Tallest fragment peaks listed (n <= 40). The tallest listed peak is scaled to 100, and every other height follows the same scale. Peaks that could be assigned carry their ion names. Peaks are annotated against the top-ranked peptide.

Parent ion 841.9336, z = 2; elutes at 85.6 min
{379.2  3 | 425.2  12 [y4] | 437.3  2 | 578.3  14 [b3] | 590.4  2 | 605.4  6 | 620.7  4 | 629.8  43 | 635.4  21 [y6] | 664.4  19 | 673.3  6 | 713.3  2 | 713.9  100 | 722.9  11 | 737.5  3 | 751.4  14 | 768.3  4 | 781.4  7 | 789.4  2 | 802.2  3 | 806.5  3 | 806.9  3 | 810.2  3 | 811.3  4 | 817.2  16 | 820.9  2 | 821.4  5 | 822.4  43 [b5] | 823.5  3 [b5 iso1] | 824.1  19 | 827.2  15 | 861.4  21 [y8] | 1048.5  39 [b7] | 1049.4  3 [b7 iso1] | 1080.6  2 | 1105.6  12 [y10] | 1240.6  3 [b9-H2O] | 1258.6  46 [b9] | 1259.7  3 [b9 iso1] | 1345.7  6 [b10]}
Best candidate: [+304.2071]-SGEPFPEPISVGY (0.90)
PTMs: a TMTpro tag on the N-terminus; Formula: C72[13C]7H116N14[15N]2O24; Share of listed intensity explained: 43%; Backbone bonds with an ion: 5 of 12; From protein: DNA-directed RNA polymerase subunit beta (rpoB, A0A291QE99); Position in protein: 1000-1012; Precursor neutral mass: 1681.853 Da; Termini: one end was not made by the enzyme; Order not shown by the fragments: S1-E3, P4-F5, P6-E7, P8-I9, V11-Y13

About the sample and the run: The analysed material came from Streptomyces formicae. Sample conditions: material: whole-cell biomass; medium: SFM agar; time: 5 days growth. Digested with trypsin. The instrument in this experiment was Orbitrap Eclipse; ions were fragmented by CID. Fragment masses are of low resolution, good to about 0.5 m/z.